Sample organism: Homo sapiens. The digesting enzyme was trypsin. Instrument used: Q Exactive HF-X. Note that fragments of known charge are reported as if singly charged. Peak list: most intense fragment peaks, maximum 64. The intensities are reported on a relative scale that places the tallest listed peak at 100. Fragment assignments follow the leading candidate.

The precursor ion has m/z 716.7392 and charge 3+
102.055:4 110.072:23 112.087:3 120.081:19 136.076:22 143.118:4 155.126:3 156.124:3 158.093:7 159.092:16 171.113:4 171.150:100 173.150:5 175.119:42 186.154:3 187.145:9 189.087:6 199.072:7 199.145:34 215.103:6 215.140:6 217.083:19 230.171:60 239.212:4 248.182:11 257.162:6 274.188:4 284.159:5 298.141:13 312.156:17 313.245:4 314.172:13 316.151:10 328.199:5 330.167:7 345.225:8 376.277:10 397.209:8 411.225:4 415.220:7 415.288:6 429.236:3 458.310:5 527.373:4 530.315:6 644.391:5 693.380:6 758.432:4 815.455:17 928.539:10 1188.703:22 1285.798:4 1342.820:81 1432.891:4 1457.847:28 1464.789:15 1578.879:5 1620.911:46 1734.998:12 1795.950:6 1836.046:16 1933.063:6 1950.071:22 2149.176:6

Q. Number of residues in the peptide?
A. It has 17 residues.

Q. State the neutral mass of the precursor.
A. From (m/z − 1.00728) × 3 we get 2147.196 Da.

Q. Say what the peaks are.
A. y1 +R = 175.119, y2 +V = 274.188, y3 +A = 345.225, y4 +L = 458.310, y5 +W = 644.391, y6 +N = 758.432, y7 +G = 815.455, y8 +L = 928.539, y9 +K[TMT6plex] = 1285.798, y10 +G = 1342.820, y11 +D = 1457.847, y12 +Y = 1620.911, y15 +DTL = 1950.071, b2 +VV = 199.145, b3 +D = 314.172, b4 +T = 415.220, y1-NH3 = 158.093, y2-NH3 = 257.162, y3-NH3 = 328.199, b4-H2O = 397.209, a2 = 171.150, int. LG-CO = 143.118, int. LG = 171.113, int. TL-CO = 187.145, int. DT-CO = 189.087, int. DT-H2O = 199.072, int. VD = 215.103, int. TL = 215.140, int. DT = 217.083, int. VDT-H2O = 298.141, int. DTL-H2O = 312.156, int. VDT = 316.151, int. DTL = 330.167, int. GK[TMT6plex] = 415.288, int. VDTL = 429.236, int. DGK[TMT6plex] = 530.315, int. YDGK[TMT6plex] = 693.380, imm. R-NH3 = 112.087, imm. Y = 136.076, imm. W = 159.092, whole tag = 230.171

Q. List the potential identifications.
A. VVDTLYDGK[TMT6plex]LGNWLAVR
Confidence: firm, 99%
Next best: nothing close

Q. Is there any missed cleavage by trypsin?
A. 1, after K9.

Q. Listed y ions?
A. y1, y2, y3, y4, y5, y6, y7, y8, y9, y10, y11, y12 and y15.